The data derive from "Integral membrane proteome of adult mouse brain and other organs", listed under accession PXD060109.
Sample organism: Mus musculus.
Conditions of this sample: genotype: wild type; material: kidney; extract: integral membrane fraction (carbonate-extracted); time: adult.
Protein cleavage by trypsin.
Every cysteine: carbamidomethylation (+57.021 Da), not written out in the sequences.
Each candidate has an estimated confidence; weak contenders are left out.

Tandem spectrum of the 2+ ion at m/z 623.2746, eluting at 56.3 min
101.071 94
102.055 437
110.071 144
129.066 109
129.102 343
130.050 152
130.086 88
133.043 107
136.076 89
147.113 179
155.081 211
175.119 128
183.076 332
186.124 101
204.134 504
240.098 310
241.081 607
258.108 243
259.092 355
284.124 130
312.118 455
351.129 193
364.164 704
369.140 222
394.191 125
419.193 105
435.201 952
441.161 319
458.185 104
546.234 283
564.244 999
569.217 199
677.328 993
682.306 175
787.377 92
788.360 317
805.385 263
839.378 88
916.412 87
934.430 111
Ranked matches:
1. [-17.0265]-QAEEQLEACGK	confident
Formula: C50H80N14O21S; Matched intensity: 89%; Backbone bonds with an ion: 9 of 10; Source protein: Plasmalemma vesicle associated protein (Plvap, G3X924); Taxon: Mus musculus; Residues the ladder does not order: Q1-A2
Labelled peaks: 101.07 = Imm-Q, 102.06 = Imm-E, 129.10 = y1-H2O, 130.09 = y1-NH3, 133.04 = Imm-C(cam), 147.11 = y1, 155.08 = a2, 183.08 = b2, 186.12 = y2-H2O, 204.13 = y2, 240.10 = internal EQ-H2O, 241.08 = internal EE-H2O, 258.11 = internal EQ, 259.09 = internal EE, 284.12 = a3, 312.12 = b3, 364.16 = y3, 394.19 = y7-H2O++, 435.20 = y4, 441.16 = b4, 458.19 = internal AEEQ, 546.23 = y5-H2O, 564.24 = y5, 569.22 = b5, 677.33 = y6, 682.31 = b6, 787.38 = y7-H2O, 788.36 = y7-NH3, 805.39 = y7, 916.41 = y8-H2O, 934.43 = y8